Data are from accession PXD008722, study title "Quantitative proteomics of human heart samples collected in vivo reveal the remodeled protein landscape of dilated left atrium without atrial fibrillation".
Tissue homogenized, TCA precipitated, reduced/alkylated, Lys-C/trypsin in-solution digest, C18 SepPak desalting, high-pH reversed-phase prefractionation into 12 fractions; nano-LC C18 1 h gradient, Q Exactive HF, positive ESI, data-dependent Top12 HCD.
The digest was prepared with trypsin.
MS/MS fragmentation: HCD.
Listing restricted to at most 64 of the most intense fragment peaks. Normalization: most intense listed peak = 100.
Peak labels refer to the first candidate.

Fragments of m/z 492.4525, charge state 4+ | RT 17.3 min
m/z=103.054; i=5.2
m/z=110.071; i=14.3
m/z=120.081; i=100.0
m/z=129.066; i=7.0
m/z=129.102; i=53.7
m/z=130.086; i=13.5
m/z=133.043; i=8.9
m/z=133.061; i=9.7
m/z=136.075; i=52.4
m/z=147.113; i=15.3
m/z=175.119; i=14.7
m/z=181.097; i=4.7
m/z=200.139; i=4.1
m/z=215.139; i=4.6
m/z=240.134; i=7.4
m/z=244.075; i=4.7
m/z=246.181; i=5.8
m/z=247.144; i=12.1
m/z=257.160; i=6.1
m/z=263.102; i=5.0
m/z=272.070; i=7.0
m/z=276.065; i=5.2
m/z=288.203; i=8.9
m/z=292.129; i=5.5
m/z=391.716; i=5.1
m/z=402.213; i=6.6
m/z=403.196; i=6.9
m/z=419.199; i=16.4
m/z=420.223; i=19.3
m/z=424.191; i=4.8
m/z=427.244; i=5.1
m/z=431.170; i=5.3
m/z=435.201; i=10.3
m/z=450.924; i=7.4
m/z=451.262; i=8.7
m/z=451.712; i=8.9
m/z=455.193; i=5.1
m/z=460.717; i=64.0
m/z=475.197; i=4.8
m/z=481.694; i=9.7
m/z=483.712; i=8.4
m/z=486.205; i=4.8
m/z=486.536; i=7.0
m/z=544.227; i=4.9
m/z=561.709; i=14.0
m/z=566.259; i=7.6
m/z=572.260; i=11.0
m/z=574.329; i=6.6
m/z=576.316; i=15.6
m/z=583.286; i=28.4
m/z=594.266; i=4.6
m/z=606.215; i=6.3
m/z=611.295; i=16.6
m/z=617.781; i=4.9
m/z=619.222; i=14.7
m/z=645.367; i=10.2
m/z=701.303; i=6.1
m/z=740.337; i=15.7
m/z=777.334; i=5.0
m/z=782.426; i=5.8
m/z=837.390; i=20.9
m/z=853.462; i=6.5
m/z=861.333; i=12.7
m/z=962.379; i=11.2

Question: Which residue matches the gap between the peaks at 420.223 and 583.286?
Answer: A gap of 163.063 fits tyrosine (Y), residue mass 163.063.

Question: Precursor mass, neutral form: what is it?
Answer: Result 1965.781 Da; calc: (m/z − 1.00728) × 4.

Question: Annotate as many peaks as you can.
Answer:
110.071 imm. H
120.081 b2-H2O++
129.102 y1-H2O
130.086 y1-NH3
133.043 imm. C(cam)
136.075 imm. Y
147.113 y1
240.134 b2-NH3
257.160 b2
263.102 internal-FD
276.065 internal-DC(cam)
292.129 internal-QY
402.213 b3-H2O
403.196 b3-NH3
420.223 b3
431.170 y6++
435.201 y3
455.193 internal-QYY
481.694 y7++
561.709 y8++
566.259 b4-NH3
572.260 y4
583.286 b4
619.222 y9++
701.303 y5
861.333 y6
962.379 y7

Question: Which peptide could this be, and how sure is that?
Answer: KQYYFDC(cam)TC(cam)EHC(cam)QK (confidence 99%)

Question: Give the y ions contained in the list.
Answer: y1, y3, y4, y5, y6, y7, y8 and y9.